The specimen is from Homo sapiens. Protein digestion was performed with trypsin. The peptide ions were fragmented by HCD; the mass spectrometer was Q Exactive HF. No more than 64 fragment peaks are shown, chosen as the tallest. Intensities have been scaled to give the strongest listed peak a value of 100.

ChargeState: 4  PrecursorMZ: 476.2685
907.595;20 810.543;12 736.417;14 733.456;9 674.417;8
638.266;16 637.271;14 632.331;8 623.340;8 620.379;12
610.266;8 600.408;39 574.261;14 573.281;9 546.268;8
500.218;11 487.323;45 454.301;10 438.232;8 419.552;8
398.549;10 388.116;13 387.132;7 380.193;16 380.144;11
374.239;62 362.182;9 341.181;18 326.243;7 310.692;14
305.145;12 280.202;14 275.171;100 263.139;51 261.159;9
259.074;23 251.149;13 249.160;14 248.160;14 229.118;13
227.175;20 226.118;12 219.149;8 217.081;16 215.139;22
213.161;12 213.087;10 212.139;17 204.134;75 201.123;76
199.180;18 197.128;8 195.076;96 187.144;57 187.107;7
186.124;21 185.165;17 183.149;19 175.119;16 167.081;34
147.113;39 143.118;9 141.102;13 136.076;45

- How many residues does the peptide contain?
  Peptide length = 17 residues.

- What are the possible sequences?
  QM(+15.99)ELHPDKPPILLVAGK (confidence 0.99)

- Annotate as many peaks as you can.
  y1 147.113; y2-18 186.124; y2-17 187.107; y2 204.134; b2-17 259.074; y3 275.171; int(LLV) 326.243; int(PDK) 341.181; int(ELH-18) 362.182; y4 374.239; int(ELH) 380.193; b3-18 387.132; b3-17 388.116; int(PDKP) 438.232; y9(2+) 454.301; y5 487.323; b4-18 500.218; y6 600.408; b5-18 637.271; b5-17 638.266; y8 810.543; y9 907.595

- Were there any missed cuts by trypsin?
  No missed sites.

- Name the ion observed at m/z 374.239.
  m/z: 374.239 | Ion: y4 | Description: the last 4 residues (VAGK), charge 1+

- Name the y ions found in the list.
  y1, y2, y3, y4, y5, y6, y8 and y9.

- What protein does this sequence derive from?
  Unconventional myosin-VI (MYO6, Q9UM54), residues 1214 to 1230.